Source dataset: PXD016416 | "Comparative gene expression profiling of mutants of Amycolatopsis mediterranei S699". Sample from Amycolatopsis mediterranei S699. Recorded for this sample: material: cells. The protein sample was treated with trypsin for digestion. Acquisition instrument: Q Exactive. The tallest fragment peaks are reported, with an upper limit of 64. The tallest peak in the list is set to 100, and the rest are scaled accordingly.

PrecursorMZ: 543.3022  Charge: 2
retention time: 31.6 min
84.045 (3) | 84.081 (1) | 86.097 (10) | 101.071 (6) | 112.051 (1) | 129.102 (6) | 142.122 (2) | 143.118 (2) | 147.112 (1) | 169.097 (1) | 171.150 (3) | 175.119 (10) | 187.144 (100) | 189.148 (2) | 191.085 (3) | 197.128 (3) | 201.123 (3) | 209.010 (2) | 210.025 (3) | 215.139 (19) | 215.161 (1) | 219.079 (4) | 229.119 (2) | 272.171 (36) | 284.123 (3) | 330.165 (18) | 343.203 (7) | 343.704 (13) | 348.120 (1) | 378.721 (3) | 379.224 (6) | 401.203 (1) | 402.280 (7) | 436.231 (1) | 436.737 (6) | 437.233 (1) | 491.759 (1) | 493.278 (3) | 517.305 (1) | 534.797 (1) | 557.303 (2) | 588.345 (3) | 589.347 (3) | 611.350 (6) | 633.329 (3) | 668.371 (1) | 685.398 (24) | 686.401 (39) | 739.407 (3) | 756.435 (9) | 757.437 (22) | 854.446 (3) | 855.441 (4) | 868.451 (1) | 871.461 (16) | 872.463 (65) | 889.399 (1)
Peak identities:
m/z 187.144: a2
m/z 685.398: y6
m/z 215.139: b2
m/z 330.165: b3
m/z 871.461: y8
m/z 86.097: immonium L/I
m/z 175.119: y1
m/z 756.435: y7
m/z 402.280: y3
m/z 343.203: y6++
m/z 739.407: y7-NH3
m/z 378.721: y7++
m/z 201.123: internal ID-CO
m/z 588.345: y5
m/z 197.128: b2-H2O
m/z 284.123: internal DAP
m/z 229.119: internal ID
m/z 436.231: y8++
m/z 84.081: immonium K-NH3
m/z 401.203: b4
m/z 169.097: internal AP
m/z 517.305: y4
m/z 668.371: y6-NH3
Sequence: TIDAPADKVR (confidence 99%)
Monoisotopic mass: 1084.5877 Da
Error: +2.0 ppm
Matched intensity: 49%
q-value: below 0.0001
Protein: Polyketide cyclase (RAM_02265, A0A9R0NQT8)
Location: 11-20